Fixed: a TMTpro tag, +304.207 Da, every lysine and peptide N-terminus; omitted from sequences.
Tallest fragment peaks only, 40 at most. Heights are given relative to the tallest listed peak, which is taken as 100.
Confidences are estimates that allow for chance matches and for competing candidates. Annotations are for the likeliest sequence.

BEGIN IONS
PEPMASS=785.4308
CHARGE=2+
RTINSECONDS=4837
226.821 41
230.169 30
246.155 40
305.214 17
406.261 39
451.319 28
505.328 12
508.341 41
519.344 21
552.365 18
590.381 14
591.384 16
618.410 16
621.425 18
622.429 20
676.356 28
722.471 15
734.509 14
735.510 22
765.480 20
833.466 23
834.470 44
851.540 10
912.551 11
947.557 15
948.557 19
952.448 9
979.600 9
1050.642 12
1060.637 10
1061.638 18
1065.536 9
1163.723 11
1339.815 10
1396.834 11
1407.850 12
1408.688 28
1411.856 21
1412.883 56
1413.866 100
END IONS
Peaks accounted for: 246.155 y2; 952.448 y8; 1065.536 y9; 406.261 b1; 505.328 b2; 618.410 b3; 765.480 b4; 912.551 b5; 305.214 intact tag
Suggested sequence: TVLFFPAEDAR 0.99
Modifications: only the fixed ones; Chemical formula: C67[13C]7H113N15[15N]2O20; Theoretical neutral mass: 1568.8523 Da; Precursor mass error: -3.4 ppm; Share of listed intensity explained: 19%; Bond coverage: 6 of 10; Taxon: Bdellovibrio bacteriovorus; Order not fixed by the main ion series: P6-D9, A10-R11

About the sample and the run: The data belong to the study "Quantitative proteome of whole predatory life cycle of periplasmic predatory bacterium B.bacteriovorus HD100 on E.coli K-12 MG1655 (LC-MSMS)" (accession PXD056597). The origin of the sample is Bdellovibrio bacteriovorus HD100. Recorded for this sample: strain: HD100 and K-12 MG1655; material: cell pellet; genotype: wild type; medium: Ca/HEPES buffer. Digestion of the proteins employed trypsin. Source instrument: Orbitrap Fusion Lumos.